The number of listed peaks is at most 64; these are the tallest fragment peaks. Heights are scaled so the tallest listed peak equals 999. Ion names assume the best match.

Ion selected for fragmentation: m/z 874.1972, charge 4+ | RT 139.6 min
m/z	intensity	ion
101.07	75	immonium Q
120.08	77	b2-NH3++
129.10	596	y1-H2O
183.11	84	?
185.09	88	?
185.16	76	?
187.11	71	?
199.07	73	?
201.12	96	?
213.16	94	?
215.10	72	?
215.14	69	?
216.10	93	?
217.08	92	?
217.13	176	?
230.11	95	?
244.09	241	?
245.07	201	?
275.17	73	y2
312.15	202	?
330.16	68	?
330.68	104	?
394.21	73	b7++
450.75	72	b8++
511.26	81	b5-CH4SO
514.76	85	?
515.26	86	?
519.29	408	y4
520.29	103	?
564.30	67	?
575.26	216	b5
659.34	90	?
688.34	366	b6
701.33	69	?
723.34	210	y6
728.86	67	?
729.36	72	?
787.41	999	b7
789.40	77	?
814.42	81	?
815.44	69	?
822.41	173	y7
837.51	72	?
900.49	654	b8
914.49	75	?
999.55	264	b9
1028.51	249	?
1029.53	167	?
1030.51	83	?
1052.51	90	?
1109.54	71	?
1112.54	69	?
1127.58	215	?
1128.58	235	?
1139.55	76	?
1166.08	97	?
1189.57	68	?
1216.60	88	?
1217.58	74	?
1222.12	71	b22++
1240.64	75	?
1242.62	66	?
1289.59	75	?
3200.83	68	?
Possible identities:
1. VRGM(ox)DIVIVTTANTDEEARELLTQVGM(ox)PFQK 0.90
Mods: oxidation on M4 and oxidation on M27; Elemental formula: C149H249N41O51S2; Theoretical neutral mass: 3492.7593 Da; Precursor error: +0.1 ppm; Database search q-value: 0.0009; Protein: Large ribosomal subunit protein uL5 (rplE, P12877); Protein positions: 149-179; Observed mass: 3492.760 Da; Residues whose order the peaks leave open: V1-D5, T10-L22, T23-Q24, G26-M27, P28-F29, Q30-K31

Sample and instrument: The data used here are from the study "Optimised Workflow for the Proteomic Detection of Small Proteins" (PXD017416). Origin (species): Bacillus subtilis subsp. subtilis str. 168. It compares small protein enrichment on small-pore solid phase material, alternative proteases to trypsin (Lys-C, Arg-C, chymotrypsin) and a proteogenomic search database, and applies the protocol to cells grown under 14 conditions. Digestion: trypsin. Frag. method: HCD.